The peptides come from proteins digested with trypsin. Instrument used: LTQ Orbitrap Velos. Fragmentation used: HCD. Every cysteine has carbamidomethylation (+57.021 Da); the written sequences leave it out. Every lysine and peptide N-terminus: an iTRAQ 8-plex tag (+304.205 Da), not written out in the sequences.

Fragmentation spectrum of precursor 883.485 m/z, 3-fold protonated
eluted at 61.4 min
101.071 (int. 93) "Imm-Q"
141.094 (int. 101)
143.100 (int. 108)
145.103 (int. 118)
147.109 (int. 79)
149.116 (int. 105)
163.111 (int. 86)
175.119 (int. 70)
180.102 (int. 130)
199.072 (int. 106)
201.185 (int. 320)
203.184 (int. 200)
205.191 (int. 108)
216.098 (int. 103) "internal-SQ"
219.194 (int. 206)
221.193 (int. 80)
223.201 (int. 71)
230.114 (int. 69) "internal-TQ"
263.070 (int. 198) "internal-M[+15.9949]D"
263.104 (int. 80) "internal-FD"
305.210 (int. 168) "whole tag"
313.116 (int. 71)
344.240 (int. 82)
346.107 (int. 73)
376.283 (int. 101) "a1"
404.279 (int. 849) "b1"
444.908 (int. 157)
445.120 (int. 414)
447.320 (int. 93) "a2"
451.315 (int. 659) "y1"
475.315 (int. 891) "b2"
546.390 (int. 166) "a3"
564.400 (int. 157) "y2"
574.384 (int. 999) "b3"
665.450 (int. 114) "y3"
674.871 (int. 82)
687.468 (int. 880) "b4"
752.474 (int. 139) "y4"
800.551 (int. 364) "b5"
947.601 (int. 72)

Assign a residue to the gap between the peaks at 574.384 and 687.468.
Taking the difference yields 113.084, in agreement with leucine or isoleucine (L/I), residue mass 113.084.

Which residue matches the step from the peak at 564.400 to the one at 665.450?
The residue matching the gap of 101.050 is threonine (T), residue mass 101.048.

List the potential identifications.
1) VAVLLM[+15.9949]DTQGAFDSQSTIK	99%

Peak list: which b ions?
b1, b2, b3, b4 and b5.

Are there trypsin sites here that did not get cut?
None present.

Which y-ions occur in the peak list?
y1, y2, y3 and y4.

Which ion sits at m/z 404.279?
Peak m/z 404.279 -> b1: the first residue (V), charge 1+.